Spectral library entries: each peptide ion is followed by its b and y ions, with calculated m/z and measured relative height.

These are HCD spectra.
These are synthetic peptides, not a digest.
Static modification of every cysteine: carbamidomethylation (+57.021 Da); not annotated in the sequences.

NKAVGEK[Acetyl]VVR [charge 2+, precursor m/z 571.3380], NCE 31
<pre>
{175.119, 8.0} <y1>
{243.145, 24.0} <b2>
{274.187, 3.0} <y2>
{314.182, 27.0} <b3>
{373.256, 2.0} <y3>
{413.251, 14.0} <b4>
{514.317, 15.0} <y9^2>
{543.361, 7.0} <y4>
{599.315, 2.0} <b6>
{672.404, 5.0} <y5>
{729.425, 71.0} <y6>
{828.494, 79.0} <y7>
{868.489, 1.0} <b8>
{899.531, 100.0} <y8>
</pre>

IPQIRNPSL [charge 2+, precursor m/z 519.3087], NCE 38
<pre>
{132.102, 37.0} <y1>
{211.144, 8.0} <b2>
{219.134, 25.0} <y2>
{316.187, 16.0} <y3>
{339.203, 11.0} <b3>
{462.767, 48.0} <y8^2>
{586.331, 31.0} <y5>
{699.415, 80.0} <y6>
{827.473, 100.0} <y7>
{924.526, 60.0} <y8>
</pre>

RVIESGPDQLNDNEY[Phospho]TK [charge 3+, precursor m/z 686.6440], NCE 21
<pre>
{147.113, 3.0} <y1>
{248.160, 11.0} <y2>
{256.177, 2.0} <b2>
{367.641, 1.0} <y5^2>
{369.261, 15.0} <b3>
{370.208, 5.0} <b7^2>
{425.155, 2.0} <y6^2>
{427.722, 14.0} <b8^2>
{482.176, 20.0} <y7^2>
{491.190, 15.0} <y3>
{491.751, 62.0} <b9^2>
{498.303, 21.0} <b4>
{538.718, 21.0} <y8^2>
{548.293, 57.0} <b10^2>
{585.336, 16.0} <b5>
{602.748, 8.0} <y9^2>
{605.315, 18.0} <b11^2>
{620.233, 8.0} <y4>
{642.357, 38.0} <b6>
{662.828, 12.0} <b12^2>
{708.788, 15.0} <y11^2>
{719.850, 3.0} <b13^2>
{734.276, 16.0} <y5>
{737.298, 8.0} <y12^2>
{780.814, 5.0} <y13^2>
{784.371, 13.0} <b14^2>
{845.336, 5.0} <y14^2>
{849.303, 37.0} <y6>
{854.437, 21.0} <b8>
{905.886, 5.0} <b15^2>
{956.410, 4.0} <b16^2>
{963.346, 100.0} <y7>
{982.495, 54.0} <b9>
{1076.430, 26.0} <y8>
{1095.579, 14.0} <b10>
</pre>

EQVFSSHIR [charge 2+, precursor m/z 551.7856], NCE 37
<pre>
{175.119, 22.0} <y1>
{256.651, 2.0} <y4^2>
{258.108, 35.0} <b2>
{288.203, 9.0} <y2>
{300.167, 4.0} <y5^2>
{357.177, 4.0} <b3>
{373.701, 7.0} <y6^2>
{423.235, 1.0} <y7^2>
{425.262, 8.0} <y3>
{512.294, 22.0} <y4>
{599.326, 69.0} <y5>
{746.394, 100.0} <y6>
{845.463, 64.0} <y7>
</pre>

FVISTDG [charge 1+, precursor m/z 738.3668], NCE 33
<pre>
{191.066, 14.0} <y2>
{247.144, 100.0} <b2>
{292.114, 18.0} <y3>
{360.228, 13.0} <b3>
{379.146, 11.0} <y4>
{447.260, 6.0} <b4>
{492.230, 5.0} <y5>
</pre>

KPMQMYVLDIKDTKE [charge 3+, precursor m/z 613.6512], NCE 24
<pre>
{148.060, 50.0} <y1>
{367.208, 83.3} <y6^2>
{377.203, 58.3} <y3>
{390.183, 8.3} <b6^2>
{481.264, 25.0} <y8^2>
{492.230, 16.7} <y4>
{553.772, 8.3} <b9^2>
{616.295, 16.7} <b5>
{620.325, 25.0} <y5>
{731.875, 100.0} <b12^2>
{733.409, 16.7} <y6>
{779.358, 25.0} <b6>
{782.399, 8.3} <b13^2>
{807.399, 16.7} <y13^2>
{846.447, 50.0} <b14^2>
{848.436, 33.3} <y7>
{855.926, 66.7} <y14^2>
{878.426, 41.7} <b7>
{961.520, 16.7} <y8>
{1106.537, 33.3} <b9>
</pre>

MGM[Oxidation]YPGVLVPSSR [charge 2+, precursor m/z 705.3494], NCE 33
<pre>
{175.119, 3.0} <y1>
{189.069, 5.0} <b2>
{336.105, 48.0} <b3>
{349.183, 1.0} <y3>
{446.236, 51.0} <y4>
{456.269, 8.0} <y9^2>
{499.168, 4.0} <b4>
{537.801, 3.0} <y10^2>
{545.304, 12.0} <y5>
{658.388, 18.0} <y6>
{752.311, 2.0} <b7>
{757.457, 4.0} <y7>
{814.478, 12.0} <y8>
{865.395, 2.0} <b8>
{911.531, 100.0} <y9>
{964.463, 1.0} <b9>
{1074.594, 13.0} <y10>
</pre>

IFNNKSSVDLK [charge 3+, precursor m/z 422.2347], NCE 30
<pre>
{147.113, 59.0} <y1>
{260.197, 100.0} <y2>
{261.160, 27.0} <b2>
{281.166, 3.0} <y5^2>
{309.174, 2.0} <b5^2>
{375.224, 29.0} <y3>
{388.729, 2.0} <y7^2>
{445.751, 13.0} <y8^2>
{474.292, 17.0} <y4>
{502.772, 11.0} <y9^2>
{561.324, 42.0} <y5>
{576.306, 14.0} <y10^2>
{617.341, 2.0} <b5>
{648.356, 76.0} <y6>
{776.451, 7.0} <y7>
{890.494, 15.0} <y8>
{1004.537, 3.0} <y9>
</pre>

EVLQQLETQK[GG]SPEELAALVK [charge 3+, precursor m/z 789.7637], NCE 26
<pre>
{147.113, 7.0} <y1>
{229.118, 41.0} <b2>
{246.181, 8.0} <y2>
{342.202, 11.0} <b3>
{359.265, 6.0} <y3>
{430.302, 8.0} <y4>
{470.261, 9.0} <b4>
{485.284, 51.0} <y9^2>
{501.340, 10.0} <y5>
{528.800, 14.0} <y10^2>
{598.320, 10.0} <b5>
{614.424, 7.0} <y6>
{649.869, 21.0} <y11^2>
{656.349, 4.0} <b10^2>
{699.865, 3.0} <b11^2>
{711.404, 9.0} <b6>
{713.899, 8.0} <y12^2>
{743.466, 11.0} <y7>
{764.422, 26.0} <y13^2>
{828.944, 20.0} <y14^2>
{840.446, 7.0} <b7>
{872.509, 9.0} <y8>
{885.486, 28.0} <y15^2>
{941.494, 29.0} <b8>
{949.515, 25.0} <y16^2>
{969.562, 100.0} <y9>
{1005.013, 25.0} <b17^2>
{1013.544, 16.0} <y17^2>
{1056.594, 52.0} <y10>
{1061.555, 3.0} <b18^2>
{1069.552, 5.0} <b9>
{1070.086, 27.0} <y18^2>
{1298.731, 8.0} <y11>
{1311.690, 1.0} <b10>
{1398.722, 2.0} <b11>
{1426.790, 2.0} <y12>
{1527.838, 3.0} <y13>
{1656.880, 1.0} <y14>
</pre>

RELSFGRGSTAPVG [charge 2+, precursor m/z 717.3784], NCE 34
<pre>
{175.108, 8.0} <y2>
{272.160, 100.0} <y3>
{286.151, 12.0} <b2>
{343.198, 12.0} <y4>
{399.235, 9.0} <b3>
{401.214, 3.0} <y9^2>
{423.733, 13.0} <b7^2>
{452.243, 6.0} <b8^2>
{486.267, 8.0} <b4>
{495.759, 6.0} <b9^2>
{546.283, 15.0} <b10^2>
{581.802, 25.0} <b11^2>
{630.328, 11.0} <b12^2>
{633.336, 6.0} <b5>
{679.862, 17.0} <b13^2>
{690.357, 7.0} <b6>
{801.421, 6.0} <y9>
{948.490, 8.0} <y10>
{1035.522, 17.0} <y11>
{1148.606, 30.0} <y12>
{1277.648, 20.0} <y13>
</pre>